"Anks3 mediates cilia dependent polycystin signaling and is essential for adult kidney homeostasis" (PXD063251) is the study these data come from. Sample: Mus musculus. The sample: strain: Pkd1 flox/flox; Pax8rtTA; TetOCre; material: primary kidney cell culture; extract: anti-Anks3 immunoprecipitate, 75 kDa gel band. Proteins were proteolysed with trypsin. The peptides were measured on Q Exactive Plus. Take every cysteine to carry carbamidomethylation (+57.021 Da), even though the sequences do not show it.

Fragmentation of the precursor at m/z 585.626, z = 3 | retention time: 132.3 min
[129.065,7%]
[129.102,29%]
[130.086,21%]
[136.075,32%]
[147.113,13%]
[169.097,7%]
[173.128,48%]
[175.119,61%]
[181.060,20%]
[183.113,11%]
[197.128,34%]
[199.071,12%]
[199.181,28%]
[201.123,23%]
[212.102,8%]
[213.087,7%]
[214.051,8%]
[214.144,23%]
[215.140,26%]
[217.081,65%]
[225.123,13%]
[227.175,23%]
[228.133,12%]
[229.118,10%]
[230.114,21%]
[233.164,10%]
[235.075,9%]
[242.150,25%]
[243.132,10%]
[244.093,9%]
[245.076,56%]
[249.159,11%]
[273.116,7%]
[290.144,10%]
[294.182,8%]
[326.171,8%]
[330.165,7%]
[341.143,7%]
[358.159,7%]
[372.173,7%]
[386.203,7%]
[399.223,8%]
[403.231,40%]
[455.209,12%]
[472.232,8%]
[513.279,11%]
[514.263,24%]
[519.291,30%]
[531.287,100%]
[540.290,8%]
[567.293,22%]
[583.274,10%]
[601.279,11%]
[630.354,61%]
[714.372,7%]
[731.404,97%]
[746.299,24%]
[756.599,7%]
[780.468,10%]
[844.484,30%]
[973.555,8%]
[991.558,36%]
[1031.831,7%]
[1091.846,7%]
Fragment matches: 173.128 is internal TV-CO; 175.119 is y1; 183.113 is internal TV-H2O; 197.128 is internal LT-H2O; 201.123 is internal TV; 215.140 is internal LT; 217.081 is a2; 225.123 is internal EL-H2O; 228.133 is internal VQ; 229.118 is internal LD; 235.075 is internal M[Oxidation]S; 242.150 is internal QL; 243.132 is internal EL; 245.076 is b2; 273.116 is y2-NH3; 290.144 is y2; 330.165 is a3; 358.159 is b3; 386.203 is y3-NH3; 403.231 is y3; 513.279 is y4-H2O; 514.263 is y4-NH3; 531.287 is y4; 630.354 is y5; 714.372 is y6-NH3; 731.404 is y6; 746.299 is b7-H2O; 844.484 is y7; 973.555 is y8-H2O; 991.558 is y8
Best hit: DELTM[Oxidation]SAFLTVQLDR (prob. 99%)
Modifications: oxidation on M5
Calculated mass: 1753.8557 Da
Intensity explained: 66%
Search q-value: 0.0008
Precursor neutral mass: 1753.856 Da